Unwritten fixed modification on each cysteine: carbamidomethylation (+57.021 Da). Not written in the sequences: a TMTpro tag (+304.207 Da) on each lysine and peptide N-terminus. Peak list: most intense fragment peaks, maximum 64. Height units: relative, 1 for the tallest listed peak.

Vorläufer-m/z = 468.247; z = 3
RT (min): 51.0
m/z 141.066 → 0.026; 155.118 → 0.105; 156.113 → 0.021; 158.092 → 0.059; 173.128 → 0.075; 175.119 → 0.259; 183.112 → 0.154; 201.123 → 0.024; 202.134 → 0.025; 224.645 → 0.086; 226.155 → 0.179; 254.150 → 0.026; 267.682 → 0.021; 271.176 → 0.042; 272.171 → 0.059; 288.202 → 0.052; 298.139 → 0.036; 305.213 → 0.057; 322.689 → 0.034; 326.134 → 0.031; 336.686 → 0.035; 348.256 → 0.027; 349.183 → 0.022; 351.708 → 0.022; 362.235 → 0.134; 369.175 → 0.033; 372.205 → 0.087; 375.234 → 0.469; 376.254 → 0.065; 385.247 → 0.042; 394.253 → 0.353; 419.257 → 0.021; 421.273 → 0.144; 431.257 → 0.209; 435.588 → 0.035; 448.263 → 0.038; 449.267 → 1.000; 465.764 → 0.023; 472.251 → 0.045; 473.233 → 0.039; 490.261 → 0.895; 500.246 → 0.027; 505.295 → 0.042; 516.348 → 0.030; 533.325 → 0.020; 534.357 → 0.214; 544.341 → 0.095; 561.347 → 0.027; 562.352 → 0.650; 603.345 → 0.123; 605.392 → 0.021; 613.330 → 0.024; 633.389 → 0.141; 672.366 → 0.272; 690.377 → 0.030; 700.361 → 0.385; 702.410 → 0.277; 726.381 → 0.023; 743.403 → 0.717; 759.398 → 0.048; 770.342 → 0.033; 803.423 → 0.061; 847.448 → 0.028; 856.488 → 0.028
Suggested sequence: GSLAS(ph)LDSLR (near certain)
Theoretical neutral mass: 1401.7190 Da; From protein: Catenin delta-1 (CTNND1, O60716); Organism: Homo sapiens; Stretches of unproven order: none
Fragment matches:
m/z 141.066 → 0.026 <?>; 155.118 → 0.105 <?>; 156.113 → 0.021 <?>; 158.092 → 0.059 <y1-NH3>; 173.128 → 0.075 <int. SL-CO>; 175.119 → 0.259 <y1>; 183.112 → 0.154 <int. SL-H2O>; 201.123 → 0.024 <int. SL>; 202.134 → 0.025 <?>; 224.645 → 0.086 <?>; 226.155 → 0.179 <?>; 254.150 → 0.026 <?>; 267.682 → 0.021 <?>; 271.176 → 0.042 <y2-NH3>; 272.171 → 0.059 <?>; 288.202 → 0.052 <y2>; 298.139 → 0.036 <?>; 305.213 → 0.057 <cleaved tag>; 322.689 → 0.034 <?>; 326.134 → 0.031 <?>; 336.686 → 0.035 <y6-H3PO4(2+)>; 348.256 → 0.027 <?>; 349.183 → 0.022 <?>; 351.708 → 0.022 <?>; 362.235 → 0.134 <b1>; 369.175 → 0.033 <?>; 372.205 → 0.087 <y7-H3PO4(2+)>; 375.234 → 0.469 <y3>; 376.254 → 0.065 <?>; 385.247 → 0.042 <?>; 394.253 → 0.353 <?>; 419.257 → 0.021 <?>; 421.273 → 0.144 <a2>; 431.257 → 0.209 <b2-H2O>; 435.588 → 0.035 <precursor-H3PO4(3+)>; 448.263 → 0.038 <?>; 449.267 → 1.000 <b2>; 465.764 → 0.023 <?>; 472.251 → 0.045 <y4-H2O>; 473.233 → 0.039 <y4-NH3>; 490.261 → 0.895 <y4>; 500.246 → 0.027 <?>; 505.295 → 0.042 <?>; 516.348 → 0.030 <?>; 533.325 → 0.020 <?>; 534.357 → 0.214 <a3>; 544.341 → 0.095 <b3-H2O>; 561.347 → 0.027 <?>; 562.352 → 0.650 <b3>; 603.345 → 0.123 <y5>; 605.392 → 0.021 <a4>; 613.330 → 0.024 <?>; 633.389 → 0.141 <b4>; 672.366 → 0.272 <y6-H3PO4>; 690.377 → 0.030 <?>; 700.361 → 0.385 <?>; 702.410 → 0.277 <b5-H3PO4>; 726.381 → 0.023 <?>; 743.403 → 0.717 <y7-H3PO4>; 759.398 → 0.048 <?>; 770.342 → 0.033 <y6>; 803.423 → 0.061 <?>; 847.448 → 0.028 <?>; 856.488 → 0.028 <y8-H3PO4>

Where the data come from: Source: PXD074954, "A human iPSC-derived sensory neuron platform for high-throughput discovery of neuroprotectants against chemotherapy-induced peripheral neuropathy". organism=Homo sapiens. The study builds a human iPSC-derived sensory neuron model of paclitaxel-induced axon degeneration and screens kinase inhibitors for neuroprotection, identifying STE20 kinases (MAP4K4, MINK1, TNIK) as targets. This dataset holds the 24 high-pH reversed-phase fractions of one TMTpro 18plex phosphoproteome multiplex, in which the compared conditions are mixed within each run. Recorded for this sample: run type: fraction series; extract: Fe-NTA phosphopeptide enrichment; fraction: 17. Digestion enzyme: trypsin. The instrument in this experiment was Orbitrap Ascend; ions were fragmented by HCD.